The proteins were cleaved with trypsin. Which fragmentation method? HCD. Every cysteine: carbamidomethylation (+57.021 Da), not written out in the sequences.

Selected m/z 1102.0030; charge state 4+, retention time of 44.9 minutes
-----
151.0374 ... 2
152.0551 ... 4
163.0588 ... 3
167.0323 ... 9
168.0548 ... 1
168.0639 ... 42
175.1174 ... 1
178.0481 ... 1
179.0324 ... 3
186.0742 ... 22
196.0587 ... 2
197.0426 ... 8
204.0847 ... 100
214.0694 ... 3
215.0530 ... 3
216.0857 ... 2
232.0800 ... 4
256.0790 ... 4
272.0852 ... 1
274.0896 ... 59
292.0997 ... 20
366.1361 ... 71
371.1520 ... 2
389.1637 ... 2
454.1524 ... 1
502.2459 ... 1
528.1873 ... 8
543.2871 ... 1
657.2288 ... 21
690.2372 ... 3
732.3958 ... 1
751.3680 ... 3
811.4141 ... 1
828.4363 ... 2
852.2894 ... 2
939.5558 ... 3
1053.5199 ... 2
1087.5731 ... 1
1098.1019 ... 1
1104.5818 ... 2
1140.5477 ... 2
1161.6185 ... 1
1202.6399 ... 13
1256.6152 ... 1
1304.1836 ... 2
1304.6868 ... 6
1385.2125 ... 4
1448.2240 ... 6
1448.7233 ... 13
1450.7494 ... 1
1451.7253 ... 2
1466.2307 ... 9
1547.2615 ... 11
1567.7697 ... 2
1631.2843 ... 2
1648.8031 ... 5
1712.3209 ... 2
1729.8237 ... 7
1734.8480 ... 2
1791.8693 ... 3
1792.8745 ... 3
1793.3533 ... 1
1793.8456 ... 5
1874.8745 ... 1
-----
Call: no reliable match
Neutral mass: 4403.983 Da